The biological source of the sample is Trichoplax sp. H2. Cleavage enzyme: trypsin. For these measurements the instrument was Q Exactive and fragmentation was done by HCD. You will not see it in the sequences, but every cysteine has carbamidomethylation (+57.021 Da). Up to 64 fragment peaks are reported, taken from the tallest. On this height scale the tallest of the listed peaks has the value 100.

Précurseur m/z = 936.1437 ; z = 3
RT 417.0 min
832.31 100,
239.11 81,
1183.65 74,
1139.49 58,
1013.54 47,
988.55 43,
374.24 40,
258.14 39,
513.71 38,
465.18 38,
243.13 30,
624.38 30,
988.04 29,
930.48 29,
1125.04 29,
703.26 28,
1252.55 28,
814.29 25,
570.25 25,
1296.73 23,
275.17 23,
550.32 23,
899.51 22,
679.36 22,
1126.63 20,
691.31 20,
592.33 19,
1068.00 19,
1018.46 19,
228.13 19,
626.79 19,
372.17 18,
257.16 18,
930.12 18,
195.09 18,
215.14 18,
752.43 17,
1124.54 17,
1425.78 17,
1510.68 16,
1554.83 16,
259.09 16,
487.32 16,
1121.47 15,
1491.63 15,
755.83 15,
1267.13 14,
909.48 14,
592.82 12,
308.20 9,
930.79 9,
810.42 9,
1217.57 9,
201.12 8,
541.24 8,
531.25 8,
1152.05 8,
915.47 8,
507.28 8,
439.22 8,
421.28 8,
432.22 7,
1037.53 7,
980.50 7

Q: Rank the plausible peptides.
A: HTSFDDEPPLLEELGINFQHIVQK (99%)

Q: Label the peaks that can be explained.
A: 275.17 [y2] | 374.24 [y3] | 487.32 [y4] | 624.38 [y5] | 752.43 [y6] | 899.51 [y7] | 1013.54 [y8] | 507.28 [y8++] | 1126.63 [y9] | 1183.65 [y10] | 592.33 [y10++] | 1296.73 [y11] | 1425.78 [y12] | 1554.83 [y13] | 988.04 [y17++] | 239.11 [b2] | 703.26 [b6] | 832.31 [b7] | 465.18 [b8++] | 513.71 [b9++] | 1139.49 [b10] | 570.25 [b10++] | 626.79 [b11++] | 691.31 [b12++] | 1510.68 [b13] | 755.83 [b13++] | 257.16 [y2-H2O] | 258.14 [y2-NH3] | 814.29 [b7-H2O] | 1121.47 [b10-H2O] | 930.12 [p-H2O+++] | 215.14 [int(LE-CO)] | 228.13 [int(IN)] | 243.13 [int(LE)] | 259.09 [int(EE)] | 308.20 [int(PPL)] | 372.17 [int(LEE)] | 421.28 [int(PPLL)] | 432.22 [int(GINF)] | 550.32 [int(PPLLE)] | 679.36 [int(PPLLEE)] | 988.55 [y17++ iso1]

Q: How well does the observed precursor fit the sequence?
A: The calculated m/z is 936.1397, so the error is +4.2 ppm.

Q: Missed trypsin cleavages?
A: Missed cleavages: none.

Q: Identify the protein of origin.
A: Protein YIPF (TRIADDRAFT_5826, B3SD70, Trichoplax adhaerens), residues 32 to 55.

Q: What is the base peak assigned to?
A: The ion observed at m/z 832.31 is b7. It represents the first 7 residues (HTSFDDE), charge 1+.